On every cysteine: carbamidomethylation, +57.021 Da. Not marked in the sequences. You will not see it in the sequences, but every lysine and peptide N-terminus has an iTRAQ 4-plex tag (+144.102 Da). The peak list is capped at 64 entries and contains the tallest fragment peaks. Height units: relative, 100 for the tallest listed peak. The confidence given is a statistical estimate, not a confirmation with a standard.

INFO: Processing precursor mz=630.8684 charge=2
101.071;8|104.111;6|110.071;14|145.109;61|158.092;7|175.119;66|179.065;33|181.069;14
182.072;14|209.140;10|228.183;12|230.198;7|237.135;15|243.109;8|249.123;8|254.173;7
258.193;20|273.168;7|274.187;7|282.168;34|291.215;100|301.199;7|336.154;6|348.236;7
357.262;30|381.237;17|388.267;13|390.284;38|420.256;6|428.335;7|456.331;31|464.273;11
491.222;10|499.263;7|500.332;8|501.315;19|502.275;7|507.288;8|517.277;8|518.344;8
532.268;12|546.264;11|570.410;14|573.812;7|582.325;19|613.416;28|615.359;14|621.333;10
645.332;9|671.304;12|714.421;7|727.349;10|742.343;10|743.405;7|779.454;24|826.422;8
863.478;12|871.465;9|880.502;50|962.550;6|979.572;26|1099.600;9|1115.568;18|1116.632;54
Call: HVTFNQVK
Confidence: very strong
Molecular formula: C52[13C]6H93N15[15N]2O14; Calculated monoisotopic mass: 1259.7230 Da; Bonds covered: 6 of 7; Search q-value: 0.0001; Protein: Tryptophan--tRNA ligase, cytoplasmic (Wars1, P32921); Position in protein: 261-268; Taxon: Mus musculus; Observed mass: 1259.722 Da; Stretches of unproven order: F4-N5
Labelled peaks:
101.071;8 imm(Q)|104.111;6 unknown|110.071;14 imm(H)|145.109;61 whole tag|158.092;7 unknown|175.119;66 unknown|179.065;33 unknown|181.069;14 unknown
182.072;14 unknown|209.140;10 unknown|228.183;12 unknown|230.198;7 unknown|237.135;15 unknown|243.109;8 unknown|249.123;8 unknown|254.173;7 a_1
258.193;20 unknown|273.168;7 unknown|274.187;7 y_1-NH3|282.168;34 b_1|291.215;100 y_1|301.199;7 unknown|336.154;6 unknown|348.236;7 unknown
357.262;30 unknown|381.237;17 b_2|388.267;13 unknown|390.284;38 y_2|420.256;6 unknown|428.335;7 unknown|456.331;31 unknown|464.273;11 b_3-H2O
491.222;10 int TFNQ|499.263;7 unknown|500.332;8 y_3-H2O|501.315;19 y_3-NH3|502.275;7 unknown|507.288;8 unknown|517.277;8 unknown|518.344;8 y_3
532.268;12 unknown|546.264;11 unknown|570.410;14 unknown|573.812;7 unknown|582.325;19 unknown|613.416;28 unknown|615.359;14 y_4-NH3|621.333;10 unknown
645.332;9 unknown|671.304;12 unknown|714.421;7 unknown|727.349;10 unknown|742.343;10 unknown|743.405;7 unknown|779.454;24 y_5|826.422;8 unknown
863.478;12 y_6-NH3|871.465;9 unknown|880.502;50 y_6|962.550;6 y_7-NH3|979.572;26 y_7|1099.600;9 unknown|1115.568;18 unknown|1116.632;54 unknown

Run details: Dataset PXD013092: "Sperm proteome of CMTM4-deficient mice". Sampled organism(s): Mus musculus. Recorded for this sample: material: sperm; itraq mix: Cmtm4 knockout and wild type. The proteins had been digested by trypsin. Mass spectrometer used: Q Exactive.